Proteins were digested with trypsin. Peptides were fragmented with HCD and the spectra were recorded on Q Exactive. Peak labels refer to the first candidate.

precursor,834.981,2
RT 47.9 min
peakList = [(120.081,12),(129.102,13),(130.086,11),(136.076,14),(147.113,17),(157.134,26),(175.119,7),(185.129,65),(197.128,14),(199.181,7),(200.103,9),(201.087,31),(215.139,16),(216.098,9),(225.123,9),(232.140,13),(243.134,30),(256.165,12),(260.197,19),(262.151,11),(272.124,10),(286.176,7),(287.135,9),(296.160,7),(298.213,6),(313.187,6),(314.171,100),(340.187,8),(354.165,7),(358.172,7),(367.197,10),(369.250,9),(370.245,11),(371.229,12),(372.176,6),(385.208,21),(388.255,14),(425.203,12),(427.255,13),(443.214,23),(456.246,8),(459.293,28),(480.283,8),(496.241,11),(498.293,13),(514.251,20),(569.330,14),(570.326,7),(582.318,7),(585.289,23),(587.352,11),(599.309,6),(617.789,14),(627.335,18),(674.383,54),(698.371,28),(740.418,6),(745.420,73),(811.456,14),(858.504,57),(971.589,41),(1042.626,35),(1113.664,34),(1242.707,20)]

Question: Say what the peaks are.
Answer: 147.113 is y1; 260.197 is y2; 388.255 is y3; 459.293 is y4; 587.352 is y5; 674.383 is y6; 745.420 is y7; 858.504 is y8; 971.589 is y9; 1042.626 is y10; 1113.664 is y11; 1242.707 is y12; 185.129 is b2; 314.171 is b3; 427.255 is b4; 627.335 is b6; 698.371 is b7; 811.456 is b8; 129.102 is y1-18; 130.086 is y1-17; 370.245 is y3-18; 371.229 is y3-17; 570.326 is y5-17; 296.160 is b3-18; 157.134 is a2; 286.176 is a3; 200.103 is int QA; 201.087 is int AE; 215.139 is int EL-28; 216.098 is int SQ; 225.123 is int EL-18; 243.134 is int EL; 256.165 is int AAL; 272.124 is int EAA; 287.135 is int ASQ; 298.213 is int ALL; 313.187 is int AQL; 354.165 is int ELE-18; 358.172 is int ASQA; 369.250 is int AALL; 372.176 is int ELE; 385.208 is int LEAA; 443.214 is int AELE

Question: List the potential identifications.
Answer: IAELEAALLASQAQLK
Match probability: 0.99
Could also be: none

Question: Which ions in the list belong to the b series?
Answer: b2, b3, b4, b6, b7 and b8.

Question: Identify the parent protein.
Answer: Protein GrpE (grpE, B6EKA3), residues 41 to 56.

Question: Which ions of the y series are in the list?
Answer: y1, y2, y3, y4, y5, y6, y7, y8, y9, y10, y11 and y12.

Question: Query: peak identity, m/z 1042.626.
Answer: m/z 1042.626 = y10; the last 10 residues (ALLASQAQLK), charge 1+.